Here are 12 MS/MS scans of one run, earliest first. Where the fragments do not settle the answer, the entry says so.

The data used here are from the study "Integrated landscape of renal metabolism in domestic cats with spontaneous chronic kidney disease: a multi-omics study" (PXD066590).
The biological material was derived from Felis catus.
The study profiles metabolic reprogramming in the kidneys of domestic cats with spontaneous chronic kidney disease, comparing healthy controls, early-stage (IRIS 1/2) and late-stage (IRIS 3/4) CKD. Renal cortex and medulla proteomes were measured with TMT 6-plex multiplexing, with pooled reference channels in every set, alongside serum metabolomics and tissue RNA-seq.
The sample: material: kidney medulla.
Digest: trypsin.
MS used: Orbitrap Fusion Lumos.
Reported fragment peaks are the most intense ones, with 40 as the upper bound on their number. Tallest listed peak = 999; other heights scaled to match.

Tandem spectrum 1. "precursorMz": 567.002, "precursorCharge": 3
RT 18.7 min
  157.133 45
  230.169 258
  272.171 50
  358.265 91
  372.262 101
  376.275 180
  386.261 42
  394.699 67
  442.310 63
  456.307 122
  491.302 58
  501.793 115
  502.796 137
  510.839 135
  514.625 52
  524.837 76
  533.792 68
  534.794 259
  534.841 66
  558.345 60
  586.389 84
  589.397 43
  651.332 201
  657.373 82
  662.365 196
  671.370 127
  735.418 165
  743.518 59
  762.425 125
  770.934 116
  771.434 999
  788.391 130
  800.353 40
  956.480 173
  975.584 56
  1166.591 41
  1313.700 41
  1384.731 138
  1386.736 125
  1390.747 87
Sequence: (tmt)-GVK(tmt)PAHC(cam)DK(tmt)
Reliability: 0.99
Peak identities:
376.275 → y1 +K(tmt)
491.302 → y2 +D
651.332 → y3 +C(cam)
788.391 → y4 +H
394.699 → y4²⁺
956.480 → y6 +PA
657.373 → y7²⁺ +K(tmt)
386.261 → b2 +(tmt)-GV
743.518 → b3 +K(tmt)
372.262 → b3²⁺
456.307 → b5²⁺ +PA
524.837 → b6²⁺ +H
662.365 → b8²⁺ +C(cam)D
358.265 → a2
230.169 → whole tag

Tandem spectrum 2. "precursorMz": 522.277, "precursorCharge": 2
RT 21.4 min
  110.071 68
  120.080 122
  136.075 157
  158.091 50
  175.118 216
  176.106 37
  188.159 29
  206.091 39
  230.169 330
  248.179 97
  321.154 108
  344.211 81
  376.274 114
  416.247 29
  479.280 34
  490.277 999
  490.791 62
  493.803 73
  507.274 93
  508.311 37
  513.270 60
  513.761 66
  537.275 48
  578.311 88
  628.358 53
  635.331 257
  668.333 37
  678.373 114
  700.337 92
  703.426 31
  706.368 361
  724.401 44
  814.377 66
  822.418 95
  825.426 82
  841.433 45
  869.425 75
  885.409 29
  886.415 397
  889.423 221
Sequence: (tmt)-NYAGAYR
Reliability: 0.99
Peak identities:
175.118 → y1 +R
537.275 → y5
700.337 → y6 +Y
344.211 → b1 +(tmt)-N
507.274 → b2 +Y
578.311 → b3 +A
635.331 → b4 +G
706.368 → b5 +A
869.425 → b6 +Y
158.091 → y1-NH3
321.154 → y2-NH3
479.280 → a2
678.373 → a5
841.433 → a6
513.270 → parent-H2O²⁺
513.761 → parent-NH3²⁺
136.075 → immonium Y
230.169 → whole tag

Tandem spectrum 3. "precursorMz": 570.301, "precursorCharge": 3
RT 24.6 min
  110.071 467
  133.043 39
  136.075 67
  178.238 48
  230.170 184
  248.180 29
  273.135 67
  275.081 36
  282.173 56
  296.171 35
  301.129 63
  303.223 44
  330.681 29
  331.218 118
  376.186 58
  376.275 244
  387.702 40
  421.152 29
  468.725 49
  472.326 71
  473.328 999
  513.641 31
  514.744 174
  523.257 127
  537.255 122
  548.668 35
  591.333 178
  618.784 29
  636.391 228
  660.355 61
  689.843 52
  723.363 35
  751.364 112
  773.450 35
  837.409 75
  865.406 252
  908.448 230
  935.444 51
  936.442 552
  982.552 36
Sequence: (tmt)-TPYC(cam)NAHYPK(tmt)
Reliability: 0.99
Peak identities:
376.275 → y1 +K(tmt)
473.328 → y2 +P
636.391 → y3 +Y
773.450 → y4 +H
689.843 → y9²⁺
331.218 → b1 +(tmt)-T
591.333 → b3 +PY
751.364 → b4 +C(cam)
865.406 → b5 +N
936.442 → b6 +A
537.255 → b7²⁺ +H
618.784 → b8²⁺ +Y
303.223 → a1
837.409 → a5
908.448 → a6
273.135 → int. HY-CO
275.081 → int. C(cam)N
301.129 → int. HY
421.152 → int. PYC(cam)
110.071 → immonium H
133.043 → immonium C(cam)
136.075 → immonium Y
230.170 → whole tag

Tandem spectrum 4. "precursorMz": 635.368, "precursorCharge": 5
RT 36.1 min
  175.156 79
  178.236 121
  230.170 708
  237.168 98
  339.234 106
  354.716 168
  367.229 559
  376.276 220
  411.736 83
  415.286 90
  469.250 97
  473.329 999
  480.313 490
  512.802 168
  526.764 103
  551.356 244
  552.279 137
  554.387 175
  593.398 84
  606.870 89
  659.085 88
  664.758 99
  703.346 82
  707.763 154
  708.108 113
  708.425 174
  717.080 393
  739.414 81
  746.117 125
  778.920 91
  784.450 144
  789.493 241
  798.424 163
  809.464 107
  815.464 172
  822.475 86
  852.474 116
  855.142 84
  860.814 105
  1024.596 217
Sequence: (tmt)-HLLDNDDEGK(tmt)PVK(tmt)PPTQQPK(tmt)
Reliability: 0.99
Peak identities:
376.276 → y1 +K(tmt)
473.329 → y2 +P
237.168 → y2²⁺
1024.596 → y7
512.802 → y7²⁺
789.493 → y10²⁺ +PVK(tmt)
664.758 → y12³⁺ +GK(tmt)
746.117 → y14³⁺ +DE
784.450 → y15³⁺ +D
860.814 → y17³⁺ +DN
367.229 → b1 +(tmt)-H
480.313 → b2 +L
593.398 → b3 +L
708.425 → b4 +D
354.716 → b4²⁺
822.475 → b5 +N
411.736 → b5²⁺
469.250 → b6²⁺ +D
526.764 → b7²⁺ +D
798.424 → b10²⁺ +EGK(tmt)
717.080 → b13³⁺ +PVK(tmt)
815.464 → b16³⁺ +PPT
339.234 → a1
415.286 → int. GK(tmt)
552.279 → int. PPTQQ
554.387 → int. K(tmt)PV
230.170 → whole tag

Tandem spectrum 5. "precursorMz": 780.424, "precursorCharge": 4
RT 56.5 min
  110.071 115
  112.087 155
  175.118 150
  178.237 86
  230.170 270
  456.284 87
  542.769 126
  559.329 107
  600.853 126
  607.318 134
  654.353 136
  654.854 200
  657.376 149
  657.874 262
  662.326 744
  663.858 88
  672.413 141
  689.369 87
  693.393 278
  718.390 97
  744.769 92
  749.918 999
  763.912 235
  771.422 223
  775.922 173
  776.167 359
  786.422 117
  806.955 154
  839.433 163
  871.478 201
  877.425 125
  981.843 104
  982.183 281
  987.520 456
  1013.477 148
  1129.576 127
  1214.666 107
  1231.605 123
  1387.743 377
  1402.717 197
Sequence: (tmt)-QIK(tmt)ENENAINEYSSELEK(tmt)HR
Reliability: 0.90
Peak identities:
175.118 → y1 +R
456.284 → y5²⁺
1214.666 → y8 +SSE
689.369 → y9²⁺ +Y
600.853 → b6²⁺
657.874 → b7²⁺ +N
693.393 → b8²⁺ +A
806.955 → b10²⁺ +IN
871.478 → b11²⁺ +E
982.183 → b19³⁺
987.520 → b13-H2O²⁺
775.922 → parent-H2O⁴⁺
776.167 → parent-NH3⁴⁺
110.071 → immonium H
112.087 → immonium R-NH3
230.170 → whole tag

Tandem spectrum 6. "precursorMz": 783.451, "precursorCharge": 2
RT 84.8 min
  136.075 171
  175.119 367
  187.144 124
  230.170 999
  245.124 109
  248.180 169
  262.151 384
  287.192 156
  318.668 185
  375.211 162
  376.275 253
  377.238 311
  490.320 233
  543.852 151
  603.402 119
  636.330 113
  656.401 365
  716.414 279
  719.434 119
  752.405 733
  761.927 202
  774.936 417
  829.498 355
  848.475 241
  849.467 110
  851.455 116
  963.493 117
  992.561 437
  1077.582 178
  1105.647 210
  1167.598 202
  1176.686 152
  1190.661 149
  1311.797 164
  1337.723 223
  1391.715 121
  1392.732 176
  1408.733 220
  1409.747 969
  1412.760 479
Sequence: (tmt)-FITQEDLNK(tmt)
Reliability: 0.99
Peak identities:
376.275 → y1 +K(tmt)
603.402 → y3 +LN
377.238 → b1 +(tmt)-F
490.320 → b2 +I
719.434 → b4 +TQ
848.475 → b5 +E
963.493 → b6 +D
774.936 → parent-NH3²⁺
230.170 → whole tag

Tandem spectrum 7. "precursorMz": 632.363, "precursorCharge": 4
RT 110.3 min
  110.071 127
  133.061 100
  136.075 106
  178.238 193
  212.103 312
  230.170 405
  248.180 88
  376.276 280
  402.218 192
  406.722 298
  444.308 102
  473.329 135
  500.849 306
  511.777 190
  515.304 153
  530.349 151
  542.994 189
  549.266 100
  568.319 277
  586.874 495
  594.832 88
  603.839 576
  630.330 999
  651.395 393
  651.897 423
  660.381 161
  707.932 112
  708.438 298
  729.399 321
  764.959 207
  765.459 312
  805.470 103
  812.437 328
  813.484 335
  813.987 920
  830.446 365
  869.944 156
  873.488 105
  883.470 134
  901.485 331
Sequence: (tmt)-GDLDVTAPNLEGDLK(tmt)GPK(tmt)
Reliability: 0.99
Peak identities:
376.276 → y1 +K(tmt)
473.329 → y2 +P
530.349 → y3 +G
444.308 → y4²⁺ +K(tmt)
500.849 → y5²⁺ +L
586.874 → y7²⁺ +GD
651.395 → y8²⁺ +E
707.932 → y9²⁺ +L
764.959 → y10²⁺ +N
813.484 → y11²⁺ +P
402.218 → b2 +(tmt)-GD
515.304 → b3 +L
630.330 → b4 +D
729.399 → b5 +V
830.446 → b6 +T
901.485 → b7 +A
812.437 → b6-H2O
883.470 → b7-H2O
873.488 → a7
212.103 → int. PN
230.170 → whole tag
651.897 → y8²⁺ isotope
765.459 → y10²⁺ isotope

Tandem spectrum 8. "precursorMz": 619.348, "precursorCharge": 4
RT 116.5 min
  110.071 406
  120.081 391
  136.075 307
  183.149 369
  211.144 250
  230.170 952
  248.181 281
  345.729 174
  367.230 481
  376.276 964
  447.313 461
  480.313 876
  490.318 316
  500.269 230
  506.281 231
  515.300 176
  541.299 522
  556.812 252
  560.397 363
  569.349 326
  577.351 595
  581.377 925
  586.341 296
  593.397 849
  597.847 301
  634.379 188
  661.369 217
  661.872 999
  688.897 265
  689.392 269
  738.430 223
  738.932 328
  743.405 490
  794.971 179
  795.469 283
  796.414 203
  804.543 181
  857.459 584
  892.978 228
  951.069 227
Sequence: (tmt)-YSDK(tmt)ELQYIDAISNK(tmt)
Reliability: 0.99
Peak identities:
376.276 → y1 +K(tmt)
490.318 → y2 +N
577.351 → y3 +S
541.299 → b5²⁺
597.847 → b6²⁺ +L
661.872 → b7²⁺ +Q
743.405 → b8²⁺ +Y
857.459 → b10²⁺ +ID
892.978 → b11²⁺ +A
136.075 → immonium Y
230.170 → whole tag

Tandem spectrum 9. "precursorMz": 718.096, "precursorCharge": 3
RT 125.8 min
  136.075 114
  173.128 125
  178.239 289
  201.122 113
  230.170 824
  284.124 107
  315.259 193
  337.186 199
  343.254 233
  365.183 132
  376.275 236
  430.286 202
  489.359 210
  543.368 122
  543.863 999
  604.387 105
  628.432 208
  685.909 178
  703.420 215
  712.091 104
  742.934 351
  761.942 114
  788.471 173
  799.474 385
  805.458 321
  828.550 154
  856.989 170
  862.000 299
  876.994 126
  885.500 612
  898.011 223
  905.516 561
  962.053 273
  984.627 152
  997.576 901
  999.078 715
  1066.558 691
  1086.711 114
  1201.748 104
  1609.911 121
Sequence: (tmt)-LSISGTYDLQTVLRK(tmt)
Reliability: 0.98
Peak identities:
376.275 → y1 +K(tmt)
1086.711 → y7
543.863 → y7²⁺
1201.748 → y8 +D
761.942 → y11²⁺ +GTY
1609.911 → y12 +S
805.458 → y12²⁺
862.000 → y13²⁺ +I
905.516 → y14²⁺ +S
343.254 → b1 +(tmt)-L
430.286 → b2 +S
543.368 → b3 +I
788.471 → b6 +SGT
1066.558 → b8 +YD
628.432 → y3-NH3
828.550 → y5-NH3
315.259 → a1
712.091 → parent-H2O³⁺
173.128 → int. SI-CO
201.122 → int. SI
136.075 → immonium Y
230.170 → whole tag

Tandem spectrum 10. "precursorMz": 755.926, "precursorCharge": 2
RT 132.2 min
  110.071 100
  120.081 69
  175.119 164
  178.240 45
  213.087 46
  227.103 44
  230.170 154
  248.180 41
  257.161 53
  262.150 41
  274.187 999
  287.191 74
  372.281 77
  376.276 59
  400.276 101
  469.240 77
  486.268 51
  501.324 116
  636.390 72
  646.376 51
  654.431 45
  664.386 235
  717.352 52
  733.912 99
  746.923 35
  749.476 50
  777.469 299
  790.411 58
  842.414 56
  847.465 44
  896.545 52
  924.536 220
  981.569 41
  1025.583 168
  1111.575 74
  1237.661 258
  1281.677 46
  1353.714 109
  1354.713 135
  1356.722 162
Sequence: (tmt)-GLTYLFTPDVR
Reliability: 0.99
Peak identities:
175.119 → y1 +R
274.187 → y2 +V
486.268 → y4 +PD
847.465 → y7 +LFT
1111.575 → y9 +TY
287.191 → b1 +(tmt)-G
400.276 → b2 +L
501.324 → b3 +T
664.386 → b4 +Y
777.469 → b5 +L
924.536 → b6 +F
1025.583 → b7 +T
1237.661 → b9 +PD
257.161 → y2-NH3
469.240 → y4-NH3
717.352 → y6-NH3
646.376 → b4-H2O
372.281 → a2
636.390 → a4
749.476 → a5
896.545 → a6
746.923 → parent-H2O²⁺
213.087 → int. PD
120.081 → immonium F
230.170 → whole tag

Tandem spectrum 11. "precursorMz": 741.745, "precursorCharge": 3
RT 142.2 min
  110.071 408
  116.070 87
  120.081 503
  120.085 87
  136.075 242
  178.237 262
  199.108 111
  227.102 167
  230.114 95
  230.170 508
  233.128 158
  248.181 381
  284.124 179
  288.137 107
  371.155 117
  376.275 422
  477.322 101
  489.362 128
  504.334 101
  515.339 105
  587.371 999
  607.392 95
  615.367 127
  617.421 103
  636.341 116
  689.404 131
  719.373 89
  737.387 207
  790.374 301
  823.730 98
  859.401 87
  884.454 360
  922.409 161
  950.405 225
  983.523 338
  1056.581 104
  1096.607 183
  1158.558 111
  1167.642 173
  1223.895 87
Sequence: (tmt)-FMQTFVLAPEGSVPNK(tmt)
Reliability: 0.99
Peak identities:
376.275 → y1 +K(tmt)
587.371 → y3 +PN
1056.581 → y8
636.341 → b3 +(tmt)-FMQ
737.387 → b4 +T
884.454 → b5 +F
983.523 → b6 +V
1096.607 → b7 +L
1167.642 → b8 +A
719.373 → b4-H2O
199.108 → int. PE-CO
227.102 → int. PE
230.114 → int. QT
284.124 → int. PEG
371.155 → int. PEGS
120.081 → immonium F
230.170 → whole tag

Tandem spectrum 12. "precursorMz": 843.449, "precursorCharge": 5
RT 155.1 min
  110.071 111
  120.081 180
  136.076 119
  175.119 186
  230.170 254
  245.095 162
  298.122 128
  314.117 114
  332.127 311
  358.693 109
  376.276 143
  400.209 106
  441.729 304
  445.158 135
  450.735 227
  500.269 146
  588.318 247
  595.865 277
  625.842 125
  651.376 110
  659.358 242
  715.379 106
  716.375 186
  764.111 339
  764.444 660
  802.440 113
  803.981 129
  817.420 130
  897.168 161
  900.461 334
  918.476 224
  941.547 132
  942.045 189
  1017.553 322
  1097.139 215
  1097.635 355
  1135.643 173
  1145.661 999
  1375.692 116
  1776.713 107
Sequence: (tmt)-GTEAAGTTVMEAIPM(ox)SMPPTIQFNK(tmt)PFVIILYDR
Reliability: 0.30
Could also be: (tmt)-GTEAAGTTVM(ox)EAIPMSMPPTIQFNK(tmt)PFVIILYDR, probability 0.30; (tmt)-GTEAAGTTVMEAIPMSM(ox)PPTIQFNK(tmt)PFVIILYDR, probability 0.30
The site of the modification is ambiguous.
Peak identities, assuming the first:
175.119 → y1 +R
1135.643 → y9
803.981 → y11²⁺ +NK(tmt)
941.547 → y13²⁺ +QF
1097.139 → y16²⁺ +PTI
1145.661 → y17²⁺ +P
764.111 → y17³⁺
588.318 → b4
659.358 → b5 +A
716.375 → b6 +G
817.420 → b7 +T
918.476 → b8 +T
1017.553 → b9 +V
900.461 → b8-H2O
245.095 → int. PM(ox)
314.117 → int. MEA-H2O
332.127 → int. MEA
120.081 → immonium F
136.076 → immonium Y
230.170 → whole tag
764.444 → y17³⁺ isotope
942.045 → y13²⁺ isotope
1097.635 → y16²⁺ isotope